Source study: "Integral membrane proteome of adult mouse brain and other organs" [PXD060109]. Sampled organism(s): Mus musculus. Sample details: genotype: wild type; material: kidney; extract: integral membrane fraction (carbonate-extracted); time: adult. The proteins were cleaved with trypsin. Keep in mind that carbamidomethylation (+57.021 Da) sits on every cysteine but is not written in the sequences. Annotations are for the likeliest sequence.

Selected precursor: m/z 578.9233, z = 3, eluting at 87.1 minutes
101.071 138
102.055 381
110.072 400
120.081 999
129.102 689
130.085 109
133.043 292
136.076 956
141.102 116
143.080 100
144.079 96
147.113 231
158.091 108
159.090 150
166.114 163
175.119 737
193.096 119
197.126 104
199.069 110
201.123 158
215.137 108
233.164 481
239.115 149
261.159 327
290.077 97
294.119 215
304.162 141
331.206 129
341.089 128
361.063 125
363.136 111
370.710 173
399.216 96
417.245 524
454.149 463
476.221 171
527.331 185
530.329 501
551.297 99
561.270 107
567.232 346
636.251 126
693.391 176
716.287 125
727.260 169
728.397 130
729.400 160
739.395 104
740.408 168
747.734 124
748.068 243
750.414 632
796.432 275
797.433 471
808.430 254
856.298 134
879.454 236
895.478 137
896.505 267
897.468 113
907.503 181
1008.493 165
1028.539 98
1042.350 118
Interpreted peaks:
175.119 → y1
304.162 → y2
417.245 → y3
530.329 → y4
693.391 → y5
750.414 → y6
879.454 → y7
1008.493 → y8
294.119 → b2
454.149 → b3
567.232 → b4
727.260 → b5
856.298 → b6
158.091 → y1-NH3
101.071 → imm Q
102.055 → imm E
110.072 → imm H
133.043 → imm C(cam)
136.076 → imm Y
Call: [Formyl]-HQCLCEEGYILER
Posterior probability: 85%
Lower-ranked matches: n/a
Modifications: formylation on the N-terminus | Elemental formula: C72H111N21O25S2 | Calculated monoisotopic mass: 1733.7501 Da | Cleavages seen: 11 of 12 | Protein: Low-density lipoprotein receptor-related protein 2 (Lrp2, A2ARV4) | Residues: 368-380 | Taxon: Mus musculus | Neutral mass: 1733.748 Da | Order taken from the database: H1-Q2